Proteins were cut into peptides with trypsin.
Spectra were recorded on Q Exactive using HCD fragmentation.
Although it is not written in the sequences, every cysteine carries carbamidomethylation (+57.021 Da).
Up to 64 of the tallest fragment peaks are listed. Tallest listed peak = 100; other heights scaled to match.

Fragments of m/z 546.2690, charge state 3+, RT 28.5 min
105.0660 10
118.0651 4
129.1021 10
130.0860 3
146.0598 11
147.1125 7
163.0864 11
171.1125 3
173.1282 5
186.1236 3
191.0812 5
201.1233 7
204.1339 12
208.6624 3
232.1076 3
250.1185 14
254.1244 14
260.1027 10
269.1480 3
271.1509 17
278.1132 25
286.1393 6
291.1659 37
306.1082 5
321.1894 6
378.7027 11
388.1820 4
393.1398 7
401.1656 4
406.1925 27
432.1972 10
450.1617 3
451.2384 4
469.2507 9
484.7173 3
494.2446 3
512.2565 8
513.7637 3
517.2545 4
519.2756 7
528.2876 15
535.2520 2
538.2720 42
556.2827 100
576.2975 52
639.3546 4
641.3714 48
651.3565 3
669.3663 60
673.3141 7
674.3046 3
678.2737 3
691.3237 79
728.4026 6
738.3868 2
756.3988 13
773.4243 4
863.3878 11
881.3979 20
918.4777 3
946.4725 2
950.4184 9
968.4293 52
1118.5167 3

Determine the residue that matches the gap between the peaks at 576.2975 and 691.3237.
They sit 115.0262 apart, and that matches aspartate (D) (residue mass 115.0269).

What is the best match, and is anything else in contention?
NRPTSISW(+3.99)DGLDSGK (fairly high, 90%)

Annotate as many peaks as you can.
y1-H2O (129.1021) | y1-NH3 (130.0860) | y1 (147.1125) | int(GL) (171.1125) | int(SI-CO) (173.1282) | y2-H2O (186.1236) | int(SI) (201.1233) | y2 (204.1339) | int(SW(+3.99)-CO) (250.1185) | b2-NH3 (254.1244) | int(SW(+3.99)-H2O) (260.1027) | b2 (271.1509) | int(SW(+3.99)) (278.1132) | int(PTS) (286.1393) | y3 (291.1659) | int(W(+3.99)D) (306.1082) | b7++ (378.7027) | y4-H2O (388.1820) | int(SW(+3.99)D) (393.1398) | int(DGLD) (401.1656) | y4 (406.1925) | y8-H2O++ (432.1972) | int(SW(+3.99)DG) (450.1617) | b4-H2O (451.2384) | b4 (469.2507) | y9++ (484.7173) | y5 (519.2756) | a5 (528.2876) | b5-H2O (538.2720) | b5 (556.2827) | y6 (576.2975) | a6 (641.3714) | b6-H2O (651.3565) | b6 (669.3663) | y7-H2O (673.3141) | y7 (691.3237) | a7 (728.4026) | b7-H2O (738.3868) | b7 (756.3988) | y8-H2O (863.3878) | y8 (881.3979) | a8 (918.4777) | b8 (946.4725) | y9-H2O (950.4184) | y9 (968.4293) | b10 (1118.5167)